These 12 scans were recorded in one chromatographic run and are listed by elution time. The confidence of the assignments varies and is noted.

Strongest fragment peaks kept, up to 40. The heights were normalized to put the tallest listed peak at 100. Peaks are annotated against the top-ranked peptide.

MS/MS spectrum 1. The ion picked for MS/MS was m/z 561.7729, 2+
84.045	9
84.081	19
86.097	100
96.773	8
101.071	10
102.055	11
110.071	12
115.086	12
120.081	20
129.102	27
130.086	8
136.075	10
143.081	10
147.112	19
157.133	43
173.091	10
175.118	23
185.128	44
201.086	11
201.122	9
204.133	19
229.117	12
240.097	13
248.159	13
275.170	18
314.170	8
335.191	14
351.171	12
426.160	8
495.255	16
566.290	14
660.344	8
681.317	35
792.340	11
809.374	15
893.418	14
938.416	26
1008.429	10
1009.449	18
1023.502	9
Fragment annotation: nothing assigned
Match: no confident match

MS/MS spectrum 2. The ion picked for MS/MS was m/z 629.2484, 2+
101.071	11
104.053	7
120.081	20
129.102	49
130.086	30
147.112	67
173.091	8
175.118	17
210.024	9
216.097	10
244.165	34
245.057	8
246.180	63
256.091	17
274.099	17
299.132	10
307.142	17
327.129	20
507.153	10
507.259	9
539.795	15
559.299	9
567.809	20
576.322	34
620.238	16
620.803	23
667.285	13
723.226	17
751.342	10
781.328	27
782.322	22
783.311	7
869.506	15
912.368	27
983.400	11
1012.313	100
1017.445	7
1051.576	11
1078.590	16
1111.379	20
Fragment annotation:
  104.053 imm. M
  129.102 y1-H2O+
  130.086 y1-NH3+
  147.112 y1+
  256.091 b3-H2O+
  274.099 b3+
  307.142 y2+
  327.129 b4-H2O+
  507.259 y4+
  620.238 prec-NH3++
  667.285 y5+
  781.328 y6+
  912.368 y7+
  983.400 y8+
Match: GDTAMNC(cam)SLC(cam)K at M+1 [85%] or another sequence or form [15%]

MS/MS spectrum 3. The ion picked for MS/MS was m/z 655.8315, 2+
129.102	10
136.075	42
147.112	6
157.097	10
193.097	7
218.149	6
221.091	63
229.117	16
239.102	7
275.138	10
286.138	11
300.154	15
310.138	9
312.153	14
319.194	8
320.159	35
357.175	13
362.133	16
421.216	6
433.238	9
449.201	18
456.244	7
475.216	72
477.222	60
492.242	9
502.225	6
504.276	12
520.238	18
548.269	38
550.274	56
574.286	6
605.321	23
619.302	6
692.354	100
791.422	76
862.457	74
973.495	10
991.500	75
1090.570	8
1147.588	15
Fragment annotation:
  136.075 imm. Y
  193.097 a1+
  221.091 b1+
  320.159 b2+
  449.201 b3+
  862.457 y8+
  973.495 y9-H2O+
  991.500 y9+
  1090.570 y10+
Match: (cam)-YVELTVTASDR [35%] or another sequence or form [65%]

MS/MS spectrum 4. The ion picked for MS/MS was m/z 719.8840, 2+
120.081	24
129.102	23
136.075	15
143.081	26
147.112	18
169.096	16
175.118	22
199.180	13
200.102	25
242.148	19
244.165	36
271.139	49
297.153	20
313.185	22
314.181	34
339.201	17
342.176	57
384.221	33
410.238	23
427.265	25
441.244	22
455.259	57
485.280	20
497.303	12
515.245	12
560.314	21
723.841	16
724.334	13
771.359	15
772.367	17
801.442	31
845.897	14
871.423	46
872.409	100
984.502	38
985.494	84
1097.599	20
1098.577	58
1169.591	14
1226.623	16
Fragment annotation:
  129.102 y1-H2O+
  143.081 b2+
  147.112 y1+
  200.102 internal AAG
  242.148 internal GAL
  244.165 y2+
  271.139 b4+
  313.185 internal AGAL
  314.181 a5+
  342.176 b5+
  427.265 a6+
  441.244 y4+
  455.259 b6+
  871.423 y8+
  984.502 y9+
  1097.599 y10+
Match: AAAGALITNTNS(-h2o)QPK [55%] or AAAGALIT(-h2o)NTNSQPK [25%] or AAAGALITNT(-h2o)NSQPK [5%]

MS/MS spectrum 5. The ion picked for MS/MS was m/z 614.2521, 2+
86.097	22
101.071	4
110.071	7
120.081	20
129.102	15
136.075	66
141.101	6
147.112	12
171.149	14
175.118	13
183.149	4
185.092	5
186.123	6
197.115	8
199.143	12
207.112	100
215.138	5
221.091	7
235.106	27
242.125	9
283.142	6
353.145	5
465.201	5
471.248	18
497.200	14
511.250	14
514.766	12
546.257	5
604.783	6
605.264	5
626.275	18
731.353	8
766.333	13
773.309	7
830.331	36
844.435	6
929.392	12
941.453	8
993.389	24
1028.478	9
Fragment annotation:
  120.081 imm. F
  129.102 y1-H2O+
  136.075 imm. Y
  147.112 y1+
  207.112 a2+
  221.091 internal YG
  235.106 b2+
  465.201 y8-CH4SO++
  497.200 y8++
  511.250 y4+
  626.275 y5+
  766.333 y7-CH4SO+
  773.309 y6+
  830.331 y7+
  929.392 y8-CH4SO+
  993.389 y8+
Match: SFYGM(ox)N(deam)SNYK [98%]

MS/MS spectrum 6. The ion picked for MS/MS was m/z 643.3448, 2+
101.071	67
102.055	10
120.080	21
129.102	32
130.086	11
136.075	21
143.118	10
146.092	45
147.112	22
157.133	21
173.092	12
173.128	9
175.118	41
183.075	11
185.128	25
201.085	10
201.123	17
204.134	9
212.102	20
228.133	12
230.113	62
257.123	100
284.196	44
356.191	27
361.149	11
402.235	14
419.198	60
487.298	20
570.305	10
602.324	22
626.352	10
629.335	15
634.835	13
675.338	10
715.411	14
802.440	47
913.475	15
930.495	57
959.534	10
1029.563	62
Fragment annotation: nothing assigned
Match: unassigned

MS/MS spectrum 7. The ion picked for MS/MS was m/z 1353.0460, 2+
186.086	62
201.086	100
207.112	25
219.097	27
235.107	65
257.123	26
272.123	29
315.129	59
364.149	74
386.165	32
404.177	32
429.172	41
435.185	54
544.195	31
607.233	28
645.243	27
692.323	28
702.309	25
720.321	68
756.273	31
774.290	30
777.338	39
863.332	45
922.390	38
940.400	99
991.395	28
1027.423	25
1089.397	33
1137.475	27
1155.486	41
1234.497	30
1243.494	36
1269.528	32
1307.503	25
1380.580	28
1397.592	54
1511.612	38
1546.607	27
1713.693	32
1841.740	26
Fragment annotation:
  186.086 internal AN
  201.086 y2-H2O+
  207.112 a2+
  219.097 y2+
  235.107 b2+
  257.123 internal ANA
  272.123 y3-H2O+
  315.129 internal NAE
  364.149 b3+
  386.165 y4-H2O+
  404.177 y4+
  435.185 b4+
  607.233 b6+
  692.323 a7+
  702.309 b7-H2O+
  720.321 b7+
  777.338 b8+
  863.332 y9+
  922.390 b9-H2O+
  940.400 b9+
  991.395 y10+
  1027.423 b10+
  1089.397 y11-NH3+
  1137.475 b11-H2O+
  1155.486 b11+
  1269.528 b12+
  1307.503 y13+
  1380.580 b13-NH3+
  1397.592 b13+
  1713.693 b16+
  1841.740 b17+
Match: YAEAN(deam)GLGYSQNQNSDQTDGDANAEA at M+1 [90%]

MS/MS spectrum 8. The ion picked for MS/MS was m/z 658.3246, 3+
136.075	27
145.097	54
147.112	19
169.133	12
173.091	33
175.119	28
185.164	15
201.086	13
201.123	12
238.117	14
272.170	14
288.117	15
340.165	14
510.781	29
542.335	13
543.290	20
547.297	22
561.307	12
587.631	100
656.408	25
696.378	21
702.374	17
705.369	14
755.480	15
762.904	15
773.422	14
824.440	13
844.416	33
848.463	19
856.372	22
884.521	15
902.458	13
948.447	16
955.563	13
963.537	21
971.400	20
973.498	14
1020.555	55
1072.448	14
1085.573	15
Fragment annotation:
  147.112 y1+
  201.123 y2-NH3+
  510.781 y9++
  561.307 y10++
  696.378 y6+
  824.440 y7+
  1020.555 y9+
Match: GSMTMGSVTTPVQGNLH(cam)AK [35%] or another sequence or form [65%]

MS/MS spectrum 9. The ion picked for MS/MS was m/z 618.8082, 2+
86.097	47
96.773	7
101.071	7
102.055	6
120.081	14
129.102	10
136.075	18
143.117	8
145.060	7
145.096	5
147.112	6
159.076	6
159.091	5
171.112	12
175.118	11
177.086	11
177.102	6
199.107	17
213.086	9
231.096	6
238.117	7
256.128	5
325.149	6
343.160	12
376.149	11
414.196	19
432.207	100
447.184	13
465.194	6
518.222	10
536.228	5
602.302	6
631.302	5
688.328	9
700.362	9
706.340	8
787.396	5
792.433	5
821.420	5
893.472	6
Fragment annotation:
  86.097 imm. L/I
  102.055 a1+
  136.075 imm. Y
  143.117 internal LG-CO
  145.060 internal GS
  159.076 y2-H2O+
  171.112 internal LG
  177.086 y2+
  199.107 internal PT
  213.086 b2-H2O+
  231.096 b2+
  238.117 internal PTG-H2O
  256.128 internal PTG
  343.160 internal PTGS
  376.149 b3-H2O+
  414.196 y5-H2O+
  432.207 y5+
  447.184 b4-H2O+
  465.194 b4+
  518.222 b5-H2O+
  536.228 b5+
  631.302 b6-H2O+
  688.328 b7-H2O+
  706.340 b7+
  787.396 b8-H2O+
Match: ETYAALGVPTGSA [99%]

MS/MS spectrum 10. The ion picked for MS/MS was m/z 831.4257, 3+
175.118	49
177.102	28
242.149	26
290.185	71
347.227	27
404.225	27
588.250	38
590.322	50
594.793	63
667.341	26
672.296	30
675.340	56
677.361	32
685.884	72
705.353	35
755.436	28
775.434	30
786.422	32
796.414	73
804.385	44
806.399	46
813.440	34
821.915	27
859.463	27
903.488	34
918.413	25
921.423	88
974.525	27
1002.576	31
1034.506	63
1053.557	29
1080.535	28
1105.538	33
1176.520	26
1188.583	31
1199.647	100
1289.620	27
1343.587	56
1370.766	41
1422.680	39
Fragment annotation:
  347.227 y3+
  590.322 y6+
  677.361 y13-NH3++
  685.884 y13++
  775.434 y7+
  859.463 y16++
  1002.576 y9+
  1053.557 y20++
  1370.766 y13+
Match: LGTDAGM(ox)LAFEPATVNIK(cam)AGDTVK [40%] or another sequence or form [60%]

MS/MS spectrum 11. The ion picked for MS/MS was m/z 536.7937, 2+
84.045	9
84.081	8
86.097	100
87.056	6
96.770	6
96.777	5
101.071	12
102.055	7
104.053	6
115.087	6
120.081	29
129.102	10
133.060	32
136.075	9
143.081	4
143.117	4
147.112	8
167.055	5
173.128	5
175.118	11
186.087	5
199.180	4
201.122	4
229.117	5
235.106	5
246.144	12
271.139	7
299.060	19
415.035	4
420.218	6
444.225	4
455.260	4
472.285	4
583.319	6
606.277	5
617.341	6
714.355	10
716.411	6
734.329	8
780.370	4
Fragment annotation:
  84.045 imm. Q-NH3
  86.097 imm. L/I
  87.056 imm. N
  101.071 imm. Q
  104.053 imm. M
  115.087 a2+
  133.060 y1+
  143.081 b2+
  229.117 y2-NH3+
  246.144 y2+
  271.139 b3+
  444.225 internal LAQM
  455.260 b5+
  583.319 b6+
  714.355 b7+
Match: AAQLAQMILN [99%]

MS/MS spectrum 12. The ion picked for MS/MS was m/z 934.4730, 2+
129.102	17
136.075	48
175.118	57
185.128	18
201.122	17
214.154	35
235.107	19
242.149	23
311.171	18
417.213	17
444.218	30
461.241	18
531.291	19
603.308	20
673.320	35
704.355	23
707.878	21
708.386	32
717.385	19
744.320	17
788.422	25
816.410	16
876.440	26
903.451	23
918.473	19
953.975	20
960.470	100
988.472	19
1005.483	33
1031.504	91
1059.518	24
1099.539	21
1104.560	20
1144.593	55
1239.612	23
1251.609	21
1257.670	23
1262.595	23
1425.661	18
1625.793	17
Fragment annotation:
  136.075 imm. Y
  175.118 y1+
  235.107 b2+
  417.213 b4-H2O+
  1099.539 y9+
  1262.595 y10+
Match: YAVTGLYFYDATVVER at M+1 [65%] or another sequence or form [35%]

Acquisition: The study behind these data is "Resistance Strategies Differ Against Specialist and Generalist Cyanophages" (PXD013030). Conditions of this sample: organism: Synechococcus; treatment: cyanophage infection. Digestion enzyme: trypsin. Spectra were recorded on Q Exactive using HCD fragmentation.